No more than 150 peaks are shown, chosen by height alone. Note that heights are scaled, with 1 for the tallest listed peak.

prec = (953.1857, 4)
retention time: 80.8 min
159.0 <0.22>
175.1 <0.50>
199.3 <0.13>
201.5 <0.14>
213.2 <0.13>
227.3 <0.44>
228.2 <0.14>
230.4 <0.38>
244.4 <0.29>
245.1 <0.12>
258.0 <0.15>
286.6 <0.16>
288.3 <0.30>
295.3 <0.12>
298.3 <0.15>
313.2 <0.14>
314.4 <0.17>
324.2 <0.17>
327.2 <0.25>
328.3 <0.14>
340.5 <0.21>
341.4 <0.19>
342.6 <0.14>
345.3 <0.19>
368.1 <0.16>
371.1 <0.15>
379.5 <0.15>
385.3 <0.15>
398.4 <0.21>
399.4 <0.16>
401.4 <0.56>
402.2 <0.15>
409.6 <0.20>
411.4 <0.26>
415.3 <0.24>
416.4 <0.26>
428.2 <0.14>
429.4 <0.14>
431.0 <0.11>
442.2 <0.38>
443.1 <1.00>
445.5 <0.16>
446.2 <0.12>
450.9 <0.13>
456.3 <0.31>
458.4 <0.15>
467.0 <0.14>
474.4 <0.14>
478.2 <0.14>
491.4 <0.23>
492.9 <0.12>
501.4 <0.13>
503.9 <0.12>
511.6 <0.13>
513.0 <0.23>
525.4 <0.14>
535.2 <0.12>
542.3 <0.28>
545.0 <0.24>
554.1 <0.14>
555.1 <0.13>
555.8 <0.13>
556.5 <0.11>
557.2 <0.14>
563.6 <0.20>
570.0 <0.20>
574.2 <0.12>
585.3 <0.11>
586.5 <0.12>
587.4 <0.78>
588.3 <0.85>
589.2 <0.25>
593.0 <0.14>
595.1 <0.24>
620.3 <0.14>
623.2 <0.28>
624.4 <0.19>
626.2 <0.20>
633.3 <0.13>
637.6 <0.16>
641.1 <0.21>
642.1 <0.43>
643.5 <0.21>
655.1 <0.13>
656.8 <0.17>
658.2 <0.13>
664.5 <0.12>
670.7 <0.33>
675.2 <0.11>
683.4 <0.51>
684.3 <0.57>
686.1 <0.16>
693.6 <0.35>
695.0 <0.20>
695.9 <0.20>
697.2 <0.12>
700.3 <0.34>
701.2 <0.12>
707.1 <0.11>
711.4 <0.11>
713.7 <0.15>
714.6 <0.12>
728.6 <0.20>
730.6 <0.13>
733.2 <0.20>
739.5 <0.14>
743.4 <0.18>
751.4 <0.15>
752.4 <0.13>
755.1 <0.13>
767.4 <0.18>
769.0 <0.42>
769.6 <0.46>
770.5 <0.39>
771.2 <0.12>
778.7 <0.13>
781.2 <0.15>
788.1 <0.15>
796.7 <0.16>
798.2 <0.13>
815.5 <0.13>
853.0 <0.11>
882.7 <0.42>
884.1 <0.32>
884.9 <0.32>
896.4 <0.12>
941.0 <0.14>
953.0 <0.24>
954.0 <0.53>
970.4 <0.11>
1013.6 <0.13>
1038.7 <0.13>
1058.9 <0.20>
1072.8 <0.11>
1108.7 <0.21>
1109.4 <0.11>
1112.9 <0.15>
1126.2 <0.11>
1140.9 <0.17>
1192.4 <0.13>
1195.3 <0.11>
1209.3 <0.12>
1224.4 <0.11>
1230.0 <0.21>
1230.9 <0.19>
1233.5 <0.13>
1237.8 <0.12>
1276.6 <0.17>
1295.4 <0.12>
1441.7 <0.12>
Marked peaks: imm W at 159.0 | y1 at 175.1 | b2 at 213.2 | y2 at 288.3 | y3 at 401.4 | y3 13C at 402.2 | y7²⁺ at 443.1 | b4 at 456.3 | y4 at 587.4 | y5 at 700.3 | y5 13C at 701.2 | b8-H2O at 751.4 | b9 at 882.7 | y7 at 884.9 | y8 at 1013.6
Top candidate: DPDQGGAQIPEPC(cam)GTGDPGSAEASGTQDTEPSLWLLR
Match confidence: 0.90
Elemental formula: C159H245N45O62S
Calculated mass: 3808.7122 Da
Intensity explained: 18%
Cleavages seen: 10 of 36
Organism: Mus musculus
Residues the ladder does not order: D1-P2, D3-Q4, G5-I9, P10-T29, P31-S32

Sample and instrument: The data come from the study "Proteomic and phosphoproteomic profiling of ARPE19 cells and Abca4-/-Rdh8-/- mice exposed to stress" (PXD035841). The study's record names Homo sapiens and Mus musculus. Sample conditions: genotype: Abca4-/-Rdh8-/- double knockout; material: retina. The peptides come from proteins digested with trypsin. Acquisition: HCD on Orbitrap Fusion Lumos. Expect fragment mass errors of up to 0.5 m/z.